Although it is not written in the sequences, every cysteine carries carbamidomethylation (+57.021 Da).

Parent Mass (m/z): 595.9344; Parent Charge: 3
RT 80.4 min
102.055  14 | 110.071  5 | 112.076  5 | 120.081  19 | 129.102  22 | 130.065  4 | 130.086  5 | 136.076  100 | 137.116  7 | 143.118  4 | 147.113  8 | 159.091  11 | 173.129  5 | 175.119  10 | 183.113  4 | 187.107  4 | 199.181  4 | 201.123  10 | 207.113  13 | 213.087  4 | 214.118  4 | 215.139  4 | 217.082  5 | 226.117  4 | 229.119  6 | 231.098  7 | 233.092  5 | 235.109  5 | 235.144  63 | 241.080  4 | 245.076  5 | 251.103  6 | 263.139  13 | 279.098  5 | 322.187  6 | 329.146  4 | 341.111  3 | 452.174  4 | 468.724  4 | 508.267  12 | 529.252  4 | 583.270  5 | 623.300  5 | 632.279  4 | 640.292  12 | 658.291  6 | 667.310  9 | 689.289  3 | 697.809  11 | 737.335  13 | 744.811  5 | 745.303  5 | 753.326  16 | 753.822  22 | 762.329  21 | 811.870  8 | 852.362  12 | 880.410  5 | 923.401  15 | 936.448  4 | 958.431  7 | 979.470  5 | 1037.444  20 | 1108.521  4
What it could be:
#1 YVEN(deam)NKNADNDWFR 90%
#2 YVENN(deam)KNADNDWFR 10%
Modified residues: deamidation on N4; Share of listed intensity explained: 68%; Backbone bonds with an ion: 13 of 13; Taxon: Homo sapiens
Peak annotations for the leading candidate: 175.119 [y1]; 322.187 [y2]; 508.267 [y3]; 623.300 [y4]; 737.335 [y5]; 852.362 [y6]; 923.401 [y7]; 1037.444 [y8]; 583.270 [y9^2]; 640.292 [y10^2]; 697.809 [y11^2]; 762.329 [y12^2]; 811.870 [y13^2]; 263.139 [b2]; 689.289 [y11-NH3^2]; 753.326 [y12-H2O^2]; 753.822 [y12-NH3^2]; 235.144 [a2]; 201.123 [int VE-CO]; 217.082 [int EN(deam)-CO]; 229.119 [int VE]; 245.076 [int EN(deam)]; 102.055 [immonium E]; 120.081 [immonium F]; 136.076 [immonium Y]; 159.091 [immonium W]

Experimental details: Sample origin: Homo sapiens. Experimental condition: material: prostate tissue, FFPE radical prostatectomy; extract: whole cell protein extract, FASP digest; method: super-SILAC spike-in, SAX fractionation, Q Exactive. For digestion, trypsin was used. These are HCD spectra.